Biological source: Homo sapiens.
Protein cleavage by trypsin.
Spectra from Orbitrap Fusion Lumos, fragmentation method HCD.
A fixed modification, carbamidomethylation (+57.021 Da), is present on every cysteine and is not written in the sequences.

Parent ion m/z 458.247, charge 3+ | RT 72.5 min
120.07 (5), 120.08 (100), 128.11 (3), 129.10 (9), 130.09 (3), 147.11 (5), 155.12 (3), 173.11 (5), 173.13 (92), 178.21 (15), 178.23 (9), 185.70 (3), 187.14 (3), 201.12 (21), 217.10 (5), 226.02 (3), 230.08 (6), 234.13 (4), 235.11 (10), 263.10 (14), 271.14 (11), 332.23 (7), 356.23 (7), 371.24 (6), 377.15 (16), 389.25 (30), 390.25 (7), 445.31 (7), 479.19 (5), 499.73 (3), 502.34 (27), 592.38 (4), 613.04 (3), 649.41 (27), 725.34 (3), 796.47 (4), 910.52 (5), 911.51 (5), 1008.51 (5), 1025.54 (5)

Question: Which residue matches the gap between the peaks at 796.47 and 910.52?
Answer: The distance between the peaks is 114.05, which fits the residue mass of asparagine (N), 114.04.

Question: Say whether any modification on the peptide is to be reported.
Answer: Yes, modified as follows: a diglycine remnant of ubiquitin on K9.

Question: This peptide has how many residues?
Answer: 10 residues in total.

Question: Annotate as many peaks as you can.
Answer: 120.08 = imm F, 173.13 = a2, 389.25 = y2, 649.41 = y4, 502.34 = y3, 201.12 = b2, 377.15 = int(FDN), 263.10 = int(FD), 235.11 = int(FD-CO), 129.10 = y1-H2O, 356.23 = int(IK(gg)), 230.08 = int(DN), 371.24 = y2-H2O, 147.11 = y1, 1025.54 = y7, 910.52 = y6, 1008.51 = y7-NH3, 796.47 = y5, 130.09 = y1-NH3

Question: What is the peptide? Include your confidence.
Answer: TVFDNFFIK(gg)K
Certainty: 99%

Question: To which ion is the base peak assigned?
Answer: m/z 120.08 corresponds to imm F, i.e. the immonium ion of phenylalanine.

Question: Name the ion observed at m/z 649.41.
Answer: m/z 649.41 is assigned as y4, that is, the last 4 residues (FIKK), charge 1+.

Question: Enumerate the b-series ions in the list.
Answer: b2.

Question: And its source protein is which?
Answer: DNA-dependent metalloprotease SPRTN (SPRTN, Q9H040), residues 415 to 424.